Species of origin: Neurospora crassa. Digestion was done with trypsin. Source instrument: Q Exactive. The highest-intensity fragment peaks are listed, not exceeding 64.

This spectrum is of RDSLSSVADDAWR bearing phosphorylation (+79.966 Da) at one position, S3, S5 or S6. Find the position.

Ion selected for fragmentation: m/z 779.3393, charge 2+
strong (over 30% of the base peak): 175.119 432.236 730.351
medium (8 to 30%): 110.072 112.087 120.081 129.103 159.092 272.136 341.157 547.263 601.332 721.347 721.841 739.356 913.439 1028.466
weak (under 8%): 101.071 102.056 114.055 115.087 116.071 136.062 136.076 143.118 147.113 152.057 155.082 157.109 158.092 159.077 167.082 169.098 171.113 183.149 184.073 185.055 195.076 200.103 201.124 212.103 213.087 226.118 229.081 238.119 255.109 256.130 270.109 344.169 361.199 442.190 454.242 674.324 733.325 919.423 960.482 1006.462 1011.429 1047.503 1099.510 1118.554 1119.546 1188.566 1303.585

Looking at y9 at 1006.462 and y10 at 1119.546, the match is with S3, not with S5. y8 at 919.423, y9 at 1006.462 and y10 at 1119.546 will fit S3 but will not fit S6. The answer is S3, corresponding to RDS[+79.9663]LSSVADDAWR.

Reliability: very high, 99%
Annotated peaks: 112.087 [Imm-R-NH3], 143.118 [int VA-CO], 157.109 [y1-H2O], 158.092 [y1-NH3], 159.092 [Imm-W], 171.113 [int VA], 175.119 [y1], 201.124 [int LS], 255.109 [b2-NH3], 272.136 [b2], 341.157 [b3-H3PO4], 344.169 [y2-NH3], 361.199 [y2], 432.236 [y3], 454.242 [b4-H3PO4], 547.263 [y4], 730.351 [prec-H3PO4++], 733.325 [y6], 913.439 [b9-H3PO4], 919.423 [y8], 1006.462 [y9], 1028.466 [b10-H3PO4], 1099.510 [b11-H3PO4], 1119.546 [y10], 1188.566 [y11-H3PO4], 1303.585 [y12-H3PO4]